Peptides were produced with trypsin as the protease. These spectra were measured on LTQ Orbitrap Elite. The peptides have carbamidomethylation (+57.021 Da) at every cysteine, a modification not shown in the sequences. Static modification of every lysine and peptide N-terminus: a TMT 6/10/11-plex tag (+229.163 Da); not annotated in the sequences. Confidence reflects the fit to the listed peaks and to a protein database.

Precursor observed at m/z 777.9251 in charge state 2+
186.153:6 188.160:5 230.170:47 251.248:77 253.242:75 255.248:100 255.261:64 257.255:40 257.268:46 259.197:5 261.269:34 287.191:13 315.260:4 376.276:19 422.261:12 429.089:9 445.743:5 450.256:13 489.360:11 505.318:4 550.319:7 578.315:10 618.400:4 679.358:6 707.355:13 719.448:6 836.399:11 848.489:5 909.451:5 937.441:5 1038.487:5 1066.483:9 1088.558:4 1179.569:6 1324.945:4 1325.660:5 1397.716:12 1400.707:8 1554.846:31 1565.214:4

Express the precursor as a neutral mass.
The m/z less the proton mass (1.00728), all multiplied by 2, is 1553.836 Da.

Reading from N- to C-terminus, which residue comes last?
Lysine, K.

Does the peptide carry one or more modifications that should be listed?
None to report.

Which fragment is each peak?
y1 376.28 | y2 489.36 | y3 618.40 | y4 719.45 | y5 848.49 | b1 287.19 | b2 450.26 | b3 578.32 | b4 707.36 | b5 836.40 | b6 937.44 | b7 1066.48 | b8 1179.57 | y7-NH3 1088.56 | a1 259.20 | a2 422.26 | a3 550.32 | a4 679.36 | a6 909.45 | a7 1038.49 | parent 1554.85 | tag ion 230.17

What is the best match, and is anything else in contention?
GYQEETELK
Assignment confidence: 99%

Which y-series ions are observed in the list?
y1, y2, y3, y4 and y5.

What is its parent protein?
Endoplasmic reticulum transmembrane helix translocase (A0A3Q2FBU2), residues 200 to 208; number of other genes with the same peptide: 1.

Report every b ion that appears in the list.
b1, b2, b3, b4, b5, b6, b7 and b8.